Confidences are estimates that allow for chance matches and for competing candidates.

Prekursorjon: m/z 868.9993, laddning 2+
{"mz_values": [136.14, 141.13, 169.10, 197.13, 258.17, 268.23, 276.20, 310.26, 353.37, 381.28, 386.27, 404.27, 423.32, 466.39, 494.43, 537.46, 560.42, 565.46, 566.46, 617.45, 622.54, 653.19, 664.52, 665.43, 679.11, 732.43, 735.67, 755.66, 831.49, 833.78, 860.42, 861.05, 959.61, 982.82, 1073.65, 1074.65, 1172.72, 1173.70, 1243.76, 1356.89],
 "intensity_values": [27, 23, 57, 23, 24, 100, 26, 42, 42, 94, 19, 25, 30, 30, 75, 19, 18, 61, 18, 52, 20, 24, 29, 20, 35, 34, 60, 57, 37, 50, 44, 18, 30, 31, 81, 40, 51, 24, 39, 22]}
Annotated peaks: 268.23 b3, 381.28 b4, 1073.65 y9, 494.43 b5, 565.46 b6, 735.67 y13++, 169.10 b2, 617.45 y5, 1172.72 y10, 833.78 y15++, 860.42 parent-H2O++, 353.37 a4, 1074.65 y9 13C, 1243.76 y11, 831.49 y7, 679.11 y12++, 732.43 y6, 959.61 y8, 466.39 a5, 664.52 b7, 276.20 y2, 404.27 y3, 258.17 y2-H2O, 1173.70 y10 13C, 141.13 a2, 1356.89 y12, 622.54 y11++, 386.27 y3-H2O, 537.46 a6 or y9++, 566.46 b6 13C
Call: APVILAVNKVDNVQEK [high, 99%]
Mods: none | Molecular formula: C77H133N21O24 | Calculated mass: 1735.9832 Da | Precursor error: +0.5 ppm | Bonds covered: 13 of 15 | Neutral mass: 1735.984 Da | Order not fixed by the main ion series: N12-V13, E15-K16

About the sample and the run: The digest was prepared with trypsin. MS/MS on Orbitrap Fusion, fragmentation by HCD. Fragment tolerance: 0.5 m/z.